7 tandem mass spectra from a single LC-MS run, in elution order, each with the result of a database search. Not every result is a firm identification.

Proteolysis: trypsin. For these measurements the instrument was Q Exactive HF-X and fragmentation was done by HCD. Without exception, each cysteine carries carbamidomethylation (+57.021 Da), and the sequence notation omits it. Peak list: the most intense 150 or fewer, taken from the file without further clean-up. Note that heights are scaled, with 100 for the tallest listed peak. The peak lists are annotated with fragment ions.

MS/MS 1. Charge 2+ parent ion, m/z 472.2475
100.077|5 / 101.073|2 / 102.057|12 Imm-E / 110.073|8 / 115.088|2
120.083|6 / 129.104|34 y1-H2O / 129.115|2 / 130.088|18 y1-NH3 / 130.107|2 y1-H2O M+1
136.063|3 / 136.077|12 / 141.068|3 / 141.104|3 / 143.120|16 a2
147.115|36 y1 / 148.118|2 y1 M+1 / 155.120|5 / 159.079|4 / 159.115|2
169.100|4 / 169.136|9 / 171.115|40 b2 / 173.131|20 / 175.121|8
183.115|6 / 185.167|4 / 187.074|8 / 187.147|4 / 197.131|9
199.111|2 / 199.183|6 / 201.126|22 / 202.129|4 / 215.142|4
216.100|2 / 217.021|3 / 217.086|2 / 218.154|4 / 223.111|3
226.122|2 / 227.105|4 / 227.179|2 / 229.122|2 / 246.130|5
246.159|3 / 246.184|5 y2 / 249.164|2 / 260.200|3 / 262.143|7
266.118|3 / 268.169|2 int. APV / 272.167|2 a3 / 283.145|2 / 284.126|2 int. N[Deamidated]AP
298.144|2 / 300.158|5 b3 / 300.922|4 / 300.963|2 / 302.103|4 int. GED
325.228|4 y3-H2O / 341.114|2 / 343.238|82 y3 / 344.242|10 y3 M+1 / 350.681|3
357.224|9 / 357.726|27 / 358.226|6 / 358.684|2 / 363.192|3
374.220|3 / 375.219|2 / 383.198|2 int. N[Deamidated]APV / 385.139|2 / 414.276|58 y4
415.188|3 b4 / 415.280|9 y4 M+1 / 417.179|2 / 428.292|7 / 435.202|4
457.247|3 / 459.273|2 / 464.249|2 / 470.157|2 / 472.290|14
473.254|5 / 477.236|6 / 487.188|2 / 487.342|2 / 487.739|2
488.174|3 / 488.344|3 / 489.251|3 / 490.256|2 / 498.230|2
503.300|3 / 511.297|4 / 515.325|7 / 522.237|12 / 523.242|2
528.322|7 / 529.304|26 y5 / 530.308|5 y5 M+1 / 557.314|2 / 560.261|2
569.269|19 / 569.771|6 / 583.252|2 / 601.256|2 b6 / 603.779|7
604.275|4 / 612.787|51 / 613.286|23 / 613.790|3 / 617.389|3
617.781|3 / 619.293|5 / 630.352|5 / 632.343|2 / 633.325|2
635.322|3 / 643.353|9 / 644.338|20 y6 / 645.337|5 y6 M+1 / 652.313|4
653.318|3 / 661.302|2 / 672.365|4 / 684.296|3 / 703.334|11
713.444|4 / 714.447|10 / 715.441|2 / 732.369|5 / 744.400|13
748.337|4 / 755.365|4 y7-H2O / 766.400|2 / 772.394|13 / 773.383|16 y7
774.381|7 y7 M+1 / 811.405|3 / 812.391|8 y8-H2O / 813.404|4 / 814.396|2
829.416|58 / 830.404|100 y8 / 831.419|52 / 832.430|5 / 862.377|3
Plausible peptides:
1) IGEDN[Deamidated]APVK (0.98)
Error: +15.5 ppm

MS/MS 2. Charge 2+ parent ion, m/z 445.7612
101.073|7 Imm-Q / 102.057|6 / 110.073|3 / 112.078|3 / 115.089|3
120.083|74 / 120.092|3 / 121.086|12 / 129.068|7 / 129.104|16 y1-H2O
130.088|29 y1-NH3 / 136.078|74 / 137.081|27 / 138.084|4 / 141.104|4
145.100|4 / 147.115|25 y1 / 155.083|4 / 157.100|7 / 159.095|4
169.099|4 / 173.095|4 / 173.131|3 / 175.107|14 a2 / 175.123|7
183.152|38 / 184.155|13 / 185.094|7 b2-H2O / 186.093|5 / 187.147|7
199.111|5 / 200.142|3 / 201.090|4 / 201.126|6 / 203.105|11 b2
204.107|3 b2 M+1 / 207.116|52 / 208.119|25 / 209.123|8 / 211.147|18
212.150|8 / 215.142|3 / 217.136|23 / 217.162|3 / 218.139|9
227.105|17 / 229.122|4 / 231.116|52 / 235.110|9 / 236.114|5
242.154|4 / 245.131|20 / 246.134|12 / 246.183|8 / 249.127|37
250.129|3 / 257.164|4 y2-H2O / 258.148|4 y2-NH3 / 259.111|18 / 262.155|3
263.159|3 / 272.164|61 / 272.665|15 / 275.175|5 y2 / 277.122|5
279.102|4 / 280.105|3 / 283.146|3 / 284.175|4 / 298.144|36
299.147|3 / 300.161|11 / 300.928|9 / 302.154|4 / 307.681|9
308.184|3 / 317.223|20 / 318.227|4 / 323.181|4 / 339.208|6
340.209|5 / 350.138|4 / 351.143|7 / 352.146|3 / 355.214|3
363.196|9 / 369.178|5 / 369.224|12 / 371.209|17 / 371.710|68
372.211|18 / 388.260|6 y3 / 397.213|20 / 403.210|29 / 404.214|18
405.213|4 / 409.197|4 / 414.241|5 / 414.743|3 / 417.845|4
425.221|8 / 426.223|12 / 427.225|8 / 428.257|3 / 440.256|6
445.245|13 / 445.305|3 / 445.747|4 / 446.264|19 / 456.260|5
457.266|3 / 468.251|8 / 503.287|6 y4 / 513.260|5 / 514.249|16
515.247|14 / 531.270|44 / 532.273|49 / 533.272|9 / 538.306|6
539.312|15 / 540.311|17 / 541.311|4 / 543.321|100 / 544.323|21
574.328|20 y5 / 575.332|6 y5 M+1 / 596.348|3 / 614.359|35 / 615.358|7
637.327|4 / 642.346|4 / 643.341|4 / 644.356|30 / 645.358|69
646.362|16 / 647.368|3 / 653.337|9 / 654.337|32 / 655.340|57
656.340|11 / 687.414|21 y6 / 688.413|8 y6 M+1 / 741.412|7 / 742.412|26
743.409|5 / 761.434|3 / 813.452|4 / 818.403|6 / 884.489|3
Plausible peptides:
1) TTIADLQK at M+1 (0.90)

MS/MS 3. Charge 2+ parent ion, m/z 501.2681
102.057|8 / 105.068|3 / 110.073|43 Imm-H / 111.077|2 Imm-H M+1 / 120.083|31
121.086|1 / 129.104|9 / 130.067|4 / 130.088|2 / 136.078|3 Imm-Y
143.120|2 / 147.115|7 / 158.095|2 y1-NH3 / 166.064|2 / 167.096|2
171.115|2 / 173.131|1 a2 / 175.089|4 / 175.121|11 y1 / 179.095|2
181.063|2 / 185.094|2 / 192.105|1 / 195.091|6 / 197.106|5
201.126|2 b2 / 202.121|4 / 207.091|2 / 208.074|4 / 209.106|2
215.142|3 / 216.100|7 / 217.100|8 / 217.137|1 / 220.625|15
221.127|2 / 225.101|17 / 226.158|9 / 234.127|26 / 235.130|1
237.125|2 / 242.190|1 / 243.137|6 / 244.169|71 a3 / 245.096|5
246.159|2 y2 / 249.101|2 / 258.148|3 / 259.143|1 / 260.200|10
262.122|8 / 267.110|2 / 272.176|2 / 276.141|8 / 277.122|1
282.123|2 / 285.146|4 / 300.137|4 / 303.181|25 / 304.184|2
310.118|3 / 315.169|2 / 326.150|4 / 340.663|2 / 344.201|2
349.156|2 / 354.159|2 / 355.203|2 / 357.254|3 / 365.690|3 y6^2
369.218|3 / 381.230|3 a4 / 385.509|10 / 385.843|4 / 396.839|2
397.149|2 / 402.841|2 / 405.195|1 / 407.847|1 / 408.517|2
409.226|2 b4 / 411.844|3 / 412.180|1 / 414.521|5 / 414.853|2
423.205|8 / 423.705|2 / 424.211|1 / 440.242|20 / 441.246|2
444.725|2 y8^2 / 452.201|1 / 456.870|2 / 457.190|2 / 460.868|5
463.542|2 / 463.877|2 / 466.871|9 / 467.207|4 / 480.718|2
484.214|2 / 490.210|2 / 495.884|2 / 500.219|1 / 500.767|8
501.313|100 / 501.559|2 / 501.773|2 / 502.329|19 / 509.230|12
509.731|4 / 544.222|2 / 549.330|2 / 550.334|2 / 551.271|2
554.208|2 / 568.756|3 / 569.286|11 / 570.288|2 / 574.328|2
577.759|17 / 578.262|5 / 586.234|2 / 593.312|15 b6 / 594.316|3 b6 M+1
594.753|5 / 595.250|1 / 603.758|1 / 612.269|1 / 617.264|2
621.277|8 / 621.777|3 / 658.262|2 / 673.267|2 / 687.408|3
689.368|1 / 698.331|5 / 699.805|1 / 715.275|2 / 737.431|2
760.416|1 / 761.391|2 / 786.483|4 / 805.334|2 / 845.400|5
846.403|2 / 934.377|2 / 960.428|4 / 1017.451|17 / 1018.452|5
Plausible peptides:
1) LSAHPSYAR (0.45)

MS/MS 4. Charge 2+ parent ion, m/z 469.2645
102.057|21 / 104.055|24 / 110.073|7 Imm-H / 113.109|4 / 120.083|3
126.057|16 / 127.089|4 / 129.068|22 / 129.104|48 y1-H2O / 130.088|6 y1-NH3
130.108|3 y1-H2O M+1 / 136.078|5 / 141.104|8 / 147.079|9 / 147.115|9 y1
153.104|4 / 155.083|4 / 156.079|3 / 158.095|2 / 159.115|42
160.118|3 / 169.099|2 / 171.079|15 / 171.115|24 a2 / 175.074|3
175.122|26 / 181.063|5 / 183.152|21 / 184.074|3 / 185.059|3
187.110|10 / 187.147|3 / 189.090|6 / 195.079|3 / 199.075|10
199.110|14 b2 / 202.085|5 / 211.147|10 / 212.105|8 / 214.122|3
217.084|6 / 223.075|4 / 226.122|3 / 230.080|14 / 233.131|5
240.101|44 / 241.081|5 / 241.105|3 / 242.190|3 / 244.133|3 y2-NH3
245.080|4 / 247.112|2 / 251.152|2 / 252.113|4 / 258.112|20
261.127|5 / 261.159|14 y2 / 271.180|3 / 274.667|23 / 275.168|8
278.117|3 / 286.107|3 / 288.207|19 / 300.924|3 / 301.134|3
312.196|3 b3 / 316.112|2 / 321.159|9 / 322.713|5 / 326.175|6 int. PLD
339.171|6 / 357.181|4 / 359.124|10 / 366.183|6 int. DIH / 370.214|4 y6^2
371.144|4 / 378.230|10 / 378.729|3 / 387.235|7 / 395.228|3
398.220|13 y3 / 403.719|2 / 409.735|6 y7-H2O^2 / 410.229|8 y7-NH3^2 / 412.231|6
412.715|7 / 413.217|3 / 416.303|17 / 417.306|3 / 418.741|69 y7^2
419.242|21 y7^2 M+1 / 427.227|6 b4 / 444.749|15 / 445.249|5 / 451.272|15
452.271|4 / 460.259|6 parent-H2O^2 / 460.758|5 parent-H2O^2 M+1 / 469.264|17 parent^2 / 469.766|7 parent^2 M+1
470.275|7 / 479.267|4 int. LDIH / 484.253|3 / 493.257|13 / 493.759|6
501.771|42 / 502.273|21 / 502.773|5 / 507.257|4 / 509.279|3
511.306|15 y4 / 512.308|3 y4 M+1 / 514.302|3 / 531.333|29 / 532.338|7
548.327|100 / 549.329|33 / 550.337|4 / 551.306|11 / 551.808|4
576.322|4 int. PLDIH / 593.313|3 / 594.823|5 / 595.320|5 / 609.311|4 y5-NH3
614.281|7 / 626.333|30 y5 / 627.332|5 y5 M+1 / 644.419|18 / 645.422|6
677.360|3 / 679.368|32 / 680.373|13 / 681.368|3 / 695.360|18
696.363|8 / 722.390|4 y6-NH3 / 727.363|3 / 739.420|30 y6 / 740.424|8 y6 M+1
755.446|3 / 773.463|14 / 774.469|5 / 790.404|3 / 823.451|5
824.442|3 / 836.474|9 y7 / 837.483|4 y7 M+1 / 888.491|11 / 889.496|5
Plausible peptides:
1) TPLDIHNK (0.99)
Error: +12.3 ppm

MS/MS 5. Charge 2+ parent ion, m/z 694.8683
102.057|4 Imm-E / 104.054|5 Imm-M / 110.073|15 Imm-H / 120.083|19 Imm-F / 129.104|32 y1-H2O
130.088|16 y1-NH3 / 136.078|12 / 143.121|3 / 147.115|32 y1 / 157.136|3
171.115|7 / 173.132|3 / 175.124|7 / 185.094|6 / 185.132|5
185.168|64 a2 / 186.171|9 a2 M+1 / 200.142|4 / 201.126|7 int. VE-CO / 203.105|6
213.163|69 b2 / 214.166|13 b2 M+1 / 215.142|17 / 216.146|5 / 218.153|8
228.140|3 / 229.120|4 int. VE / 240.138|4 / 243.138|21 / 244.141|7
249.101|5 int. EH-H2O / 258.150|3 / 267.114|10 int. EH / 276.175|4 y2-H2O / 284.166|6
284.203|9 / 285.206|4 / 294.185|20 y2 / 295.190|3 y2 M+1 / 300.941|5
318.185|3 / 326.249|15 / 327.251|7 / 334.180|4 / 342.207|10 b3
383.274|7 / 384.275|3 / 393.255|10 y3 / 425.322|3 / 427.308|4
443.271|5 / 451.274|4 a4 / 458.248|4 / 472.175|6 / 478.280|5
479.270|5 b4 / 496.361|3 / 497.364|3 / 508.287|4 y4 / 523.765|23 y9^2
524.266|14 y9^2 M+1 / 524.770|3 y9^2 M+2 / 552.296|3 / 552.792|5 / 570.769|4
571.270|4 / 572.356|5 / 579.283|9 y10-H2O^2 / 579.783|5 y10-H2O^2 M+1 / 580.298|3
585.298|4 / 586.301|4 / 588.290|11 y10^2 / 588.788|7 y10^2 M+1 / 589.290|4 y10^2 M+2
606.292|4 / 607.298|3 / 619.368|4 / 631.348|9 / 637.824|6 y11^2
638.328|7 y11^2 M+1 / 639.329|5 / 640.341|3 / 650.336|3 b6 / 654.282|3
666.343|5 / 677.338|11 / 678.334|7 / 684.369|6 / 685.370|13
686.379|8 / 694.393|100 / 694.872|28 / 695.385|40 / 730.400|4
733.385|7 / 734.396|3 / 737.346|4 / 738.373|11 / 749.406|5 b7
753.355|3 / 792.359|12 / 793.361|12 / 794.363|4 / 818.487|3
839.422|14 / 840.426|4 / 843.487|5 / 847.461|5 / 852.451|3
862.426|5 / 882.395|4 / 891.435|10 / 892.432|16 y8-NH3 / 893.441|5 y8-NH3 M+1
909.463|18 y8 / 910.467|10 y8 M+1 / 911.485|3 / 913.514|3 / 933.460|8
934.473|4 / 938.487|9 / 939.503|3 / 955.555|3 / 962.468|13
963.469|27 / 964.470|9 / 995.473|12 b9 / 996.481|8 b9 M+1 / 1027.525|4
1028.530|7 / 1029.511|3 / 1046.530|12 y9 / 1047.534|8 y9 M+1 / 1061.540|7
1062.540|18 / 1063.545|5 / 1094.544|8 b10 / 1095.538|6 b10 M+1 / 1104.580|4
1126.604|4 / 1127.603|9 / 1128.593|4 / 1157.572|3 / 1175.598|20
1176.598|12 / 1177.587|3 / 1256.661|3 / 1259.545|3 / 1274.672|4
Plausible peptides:
1) IVEHGNVMDVFK at M+1 (0.99)

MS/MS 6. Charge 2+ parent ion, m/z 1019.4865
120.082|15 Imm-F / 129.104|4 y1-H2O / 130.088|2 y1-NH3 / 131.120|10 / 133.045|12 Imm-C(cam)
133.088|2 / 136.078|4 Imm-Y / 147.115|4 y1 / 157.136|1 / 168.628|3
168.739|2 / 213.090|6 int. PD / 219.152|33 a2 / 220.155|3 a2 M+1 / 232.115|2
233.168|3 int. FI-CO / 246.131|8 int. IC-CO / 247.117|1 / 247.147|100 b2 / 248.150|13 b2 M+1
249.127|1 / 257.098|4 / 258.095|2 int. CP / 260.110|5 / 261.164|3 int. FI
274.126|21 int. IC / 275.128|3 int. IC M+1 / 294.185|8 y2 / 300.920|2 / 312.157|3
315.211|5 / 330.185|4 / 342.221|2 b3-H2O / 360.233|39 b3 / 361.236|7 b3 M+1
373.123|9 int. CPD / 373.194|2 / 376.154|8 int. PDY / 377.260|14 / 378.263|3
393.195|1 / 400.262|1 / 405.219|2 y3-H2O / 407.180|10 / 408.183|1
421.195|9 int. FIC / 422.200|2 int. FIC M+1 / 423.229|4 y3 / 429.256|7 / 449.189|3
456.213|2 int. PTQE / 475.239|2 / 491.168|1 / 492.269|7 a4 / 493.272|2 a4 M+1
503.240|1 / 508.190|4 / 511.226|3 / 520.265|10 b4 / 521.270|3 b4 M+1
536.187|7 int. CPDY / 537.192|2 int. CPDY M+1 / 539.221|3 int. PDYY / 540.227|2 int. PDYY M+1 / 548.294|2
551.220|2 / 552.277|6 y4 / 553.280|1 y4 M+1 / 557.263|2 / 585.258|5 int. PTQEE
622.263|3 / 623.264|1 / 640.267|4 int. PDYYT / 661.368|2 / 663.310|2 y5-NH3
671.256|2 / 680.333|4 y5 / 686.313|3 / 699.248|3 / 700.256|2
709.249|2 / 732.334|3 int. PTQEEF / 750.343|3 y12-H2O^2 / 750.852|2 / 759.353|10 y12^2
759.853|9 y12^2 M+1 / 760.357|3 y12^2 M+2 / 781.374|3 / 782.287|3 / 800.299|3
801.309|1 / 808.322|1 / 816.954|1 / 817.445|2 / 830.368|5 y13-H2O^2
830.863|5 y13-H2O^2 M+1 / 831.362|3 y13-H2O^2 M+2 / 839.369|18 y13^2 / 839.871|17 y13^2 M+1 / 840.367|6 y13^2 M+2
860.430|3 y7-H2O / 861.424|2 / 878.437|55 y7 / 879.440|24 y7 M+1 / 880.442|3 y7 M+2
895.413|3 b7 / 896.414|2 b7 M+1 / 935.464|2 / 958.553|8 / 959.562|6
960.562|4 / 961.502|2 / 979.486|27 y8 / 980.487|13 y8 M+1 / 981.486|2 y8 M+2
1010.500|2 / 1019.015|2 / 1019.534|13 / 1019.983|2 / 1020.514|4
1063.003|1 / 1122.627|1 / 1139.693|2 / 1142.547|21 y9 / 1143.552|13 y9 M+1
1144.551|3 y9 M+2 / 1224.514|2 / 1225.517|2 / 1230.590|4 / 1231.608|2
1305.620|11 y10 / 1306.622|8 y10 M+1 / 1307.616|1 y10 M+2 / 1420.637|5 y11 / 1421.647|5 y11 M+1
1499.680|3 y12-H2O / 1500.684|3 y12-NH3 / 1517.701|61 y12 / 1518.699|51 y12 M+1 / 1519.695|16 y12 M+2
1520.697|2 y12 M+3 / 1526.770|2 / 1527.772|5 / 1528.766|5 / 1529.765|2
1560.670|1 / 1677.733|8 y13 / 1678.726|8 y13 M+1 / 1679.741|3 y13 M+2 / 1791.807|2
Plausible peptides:
1) VFICPDYYTPTQEEFK at M+1 (0.99)

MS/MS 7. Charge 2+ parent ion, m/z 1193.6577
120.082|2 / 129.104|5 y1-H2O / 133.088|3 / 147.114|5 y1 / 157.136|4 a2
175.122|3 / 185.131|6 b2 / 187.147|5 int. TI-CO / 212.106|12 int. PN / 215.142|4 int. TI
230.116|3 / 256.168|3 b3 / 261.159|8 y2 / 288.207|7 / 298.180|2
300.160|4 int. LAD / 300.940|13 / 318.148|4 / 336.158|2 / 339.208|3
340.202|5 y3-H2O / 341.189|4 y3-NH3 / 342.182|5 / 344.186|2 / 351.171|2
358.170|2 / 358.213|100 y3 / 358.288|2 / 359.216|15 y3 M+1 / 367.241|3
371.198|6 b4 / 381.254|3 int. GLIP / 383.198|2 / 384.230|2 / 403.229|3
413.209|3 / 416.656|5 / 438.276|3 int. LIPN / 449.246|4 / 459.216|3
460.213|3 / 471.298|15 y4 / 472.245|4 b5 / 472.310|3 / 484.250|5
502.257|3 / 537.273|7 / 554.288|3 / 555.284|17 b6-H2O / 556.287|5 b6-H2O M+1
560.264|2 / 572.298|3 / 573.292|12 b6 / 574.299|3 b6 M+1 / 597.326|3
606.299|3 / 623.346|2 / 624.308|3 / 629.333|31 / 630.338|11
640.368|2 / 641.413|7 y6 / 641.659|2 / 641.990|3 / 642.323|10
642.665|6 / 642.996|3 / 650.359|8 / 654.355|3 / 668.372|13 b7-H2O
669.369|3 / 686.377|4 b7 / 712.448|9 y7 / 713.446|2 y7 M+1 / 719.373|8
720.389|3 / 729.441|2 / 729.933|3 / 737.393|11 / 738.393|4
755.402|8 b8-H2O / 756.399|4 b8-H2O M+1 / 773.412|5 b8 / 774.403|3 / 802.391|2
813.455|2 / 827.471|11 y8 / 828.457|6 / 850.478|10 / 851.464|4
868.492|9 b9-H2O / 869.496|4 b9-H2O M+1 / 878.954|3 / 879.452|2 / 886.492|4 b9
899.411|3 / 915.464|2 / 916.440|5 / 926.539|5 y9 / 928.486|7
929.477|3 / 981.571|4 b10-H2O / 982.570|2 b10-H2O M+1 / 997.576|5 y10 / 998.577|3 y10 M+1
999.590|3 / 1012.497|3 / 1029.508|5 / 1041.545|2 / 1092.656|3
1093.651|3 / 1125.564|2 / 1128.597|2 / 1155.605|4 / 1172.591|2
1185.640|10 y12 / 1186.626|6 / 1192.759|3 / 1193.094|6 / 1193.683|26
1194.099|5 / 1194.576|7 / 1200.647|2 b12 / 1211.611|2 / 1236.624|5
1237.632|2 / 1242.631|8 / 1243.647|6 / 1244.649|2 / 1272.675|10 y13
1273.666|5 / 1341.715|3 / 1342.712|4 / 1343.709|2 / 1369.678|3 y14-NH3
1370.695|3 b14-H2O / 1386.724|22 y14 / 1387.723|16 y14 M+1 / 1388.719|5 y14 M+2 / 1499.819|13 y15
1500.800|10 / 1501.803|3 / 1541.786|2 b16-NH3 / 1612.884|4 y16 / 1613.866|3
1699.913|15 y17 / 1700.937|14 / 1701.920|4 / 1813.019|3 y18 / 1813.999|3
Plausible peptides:
1) ALADTTISLINSGMAVDAGLIPNK at M+1 (0.99)